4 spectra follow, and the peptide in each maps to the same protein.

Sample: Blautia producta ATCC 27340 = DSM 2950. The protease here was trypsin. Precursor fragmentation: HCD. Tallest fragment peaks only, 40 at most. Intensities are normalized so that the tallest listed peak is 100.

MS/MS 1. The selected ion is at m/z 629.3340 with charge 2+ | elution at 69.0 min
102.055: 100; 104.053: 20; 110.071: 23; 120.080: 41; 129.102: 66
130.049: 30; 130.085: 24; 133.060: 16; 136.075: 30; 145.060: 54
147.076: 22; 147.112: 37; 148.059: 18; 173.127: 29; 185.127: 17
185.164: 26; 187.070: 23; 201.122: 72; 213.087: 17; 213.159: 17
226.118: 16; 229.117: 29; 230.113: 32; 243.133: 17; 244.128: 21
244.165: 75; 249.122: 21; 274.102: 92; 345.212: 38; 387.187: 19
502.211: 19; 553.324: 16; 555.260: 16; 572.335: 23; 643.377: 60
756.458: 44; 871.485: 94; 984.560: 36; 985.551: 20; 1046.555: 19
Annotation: 102.06 -> immonium E | 871.49 -> y8 | 274.10 -> b3 | 244.17 -> y2 | 201.12 -> int(VT) | 129.10 -> y1-H2O | 643.38 -> y6 | 145.06 -> b2 | 756.46 -> y7 | 345.21 -> y3 | 147.11 -> y1 | 984.56 -> y9 | 229.12 -> int(LD) | 173.13 -> int(VT-CO) | 130.09 -> y1-NH3 | 187.07 -> int(GE) | 572.34 -> y5 | 387.19 -> b4 | 502.21 -> b5 | 243.13 -> int(EL) | 185.13 -> int(LA)
Match: SGELDLAQVTPK - strong, 90%

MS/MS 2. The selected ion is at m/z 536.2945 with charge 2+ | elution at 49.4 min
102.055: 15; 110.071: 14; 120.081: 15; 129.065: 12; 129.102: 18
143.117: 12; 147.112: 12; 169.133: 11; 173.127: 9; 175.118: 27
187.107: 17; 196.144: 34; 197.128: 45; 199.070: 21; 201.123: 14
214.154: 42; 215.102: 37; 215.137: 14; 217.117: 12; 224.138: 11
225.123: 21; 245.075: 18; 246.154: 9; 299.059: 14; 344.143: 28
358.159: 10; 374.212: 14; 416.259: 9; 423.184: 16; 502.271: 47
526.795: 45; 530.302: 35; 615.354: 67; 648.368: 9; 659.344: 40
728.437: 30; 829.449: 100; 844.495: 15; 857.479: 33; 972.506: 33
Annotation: 615.35 -> y5 | 502.27 -> y4 | 215.10 -> b2 | 857.48 -> y7 | 972.51 -> y8 | 728.44 -> y6 | 344.14 -> b3 | 175.12 -> y1 | 187.11 -> a2 | 102.06 -> immonium E | 374.21 -> y3 | 358.16 -> int(DEL) | 246.15 -> y2
Match: VDELLQQAR - very strong, 99%

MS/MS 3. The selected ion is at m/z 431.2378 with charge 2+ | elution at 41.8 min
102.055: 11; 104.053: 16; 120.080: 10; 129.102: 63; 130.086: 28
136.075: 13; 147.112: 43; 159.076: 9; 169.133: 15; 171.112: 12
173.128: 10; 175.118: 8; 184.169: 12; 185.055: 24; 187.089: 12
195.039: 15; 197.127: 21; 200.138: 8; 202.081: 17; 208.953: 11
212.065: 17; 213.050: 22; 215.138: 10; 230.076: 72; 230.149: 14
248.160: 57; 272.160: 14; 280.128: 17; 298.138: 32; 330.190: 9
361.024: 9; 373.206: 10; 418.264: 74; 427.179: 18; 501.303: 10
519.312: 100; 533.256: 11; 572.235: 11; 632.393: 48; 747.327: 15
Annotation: 519.31 -> y5 | 418.26 -> y4 | 230.08 -> b2 | 129.10 -> y1-H2O | 248.16 -> y2 | 632.39 -> y6 | 147.11 -> y1 | 130.09 -> y1-NH3 | 213.05 -> b2-NH3 | 197.13 -> int(IT-H2O) | 427.18 -> b4-NH3 | 202.08 -> a2 | 212.07 -> b2-H2O | 272.16 -> int(ITG) | 230.15 -> y2-H2O | 171.11 -> int(GL) | 373.21 -> int(TGLT) | 215.14 -> int(IT) | 501.30 -> y5-H2O | 159.08 -> int(TG)
Match: DNITGLTK - very strong, 99%

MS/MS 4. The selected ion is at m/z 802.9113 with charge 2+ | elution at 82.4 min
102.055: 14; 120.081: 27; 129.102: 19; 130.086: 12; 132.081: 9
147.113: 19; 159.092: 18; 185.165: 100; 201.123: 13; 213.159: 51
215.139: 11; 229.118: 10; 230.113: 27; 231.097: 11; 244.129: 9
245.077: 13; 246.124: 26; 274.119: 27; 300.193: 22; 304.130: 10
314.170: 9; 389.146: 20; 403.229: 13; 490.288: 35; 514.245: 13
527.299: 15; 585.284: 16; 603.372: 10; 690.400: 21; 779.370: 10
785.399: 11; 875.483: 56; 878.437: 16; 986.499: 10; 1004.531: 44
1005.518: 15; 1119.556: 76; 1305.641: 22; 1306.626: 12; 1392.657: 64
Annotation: 185.17 -> a2 | 1119.56 -> y10 | 1392.66 -> y12 | 875.48 -> y8 | 213.16 -> b2 | 1004.53 -> y9 | 490.29 -> y4 | 274.12 -> int(SW) | 246.12 -> int(SW-CO) | 1305.64 -> y11 | 300.19 -> b3 | 690.40 -> y6 | 389.15 -> int(SWD) | 147.11 -> y1 | 129.10 -> y1-H2O | 159.09 -> immonium W | 102.06 -> immonium E | 201.12 -> int(SI) | 245.08 -> int(DE) | 130.09 -> y1-NH3 | 215.14 -> int(IT) | 603.37 -> y5
Match: LVSWDEGQSITLEK - very strong, 99%

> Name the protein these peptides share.
ABC transporter substrate-binding protein (GXM18_05365, A0ABX6J4D7).

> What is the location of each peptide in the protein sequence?
LVSWDEGQSITLEK (205-218), SGELDLAQVTPK (249-260), VDELLQQAR (453-461), DNITGLTK (500-507).

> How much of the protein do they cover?
43 of 527 amino acid residues (8%).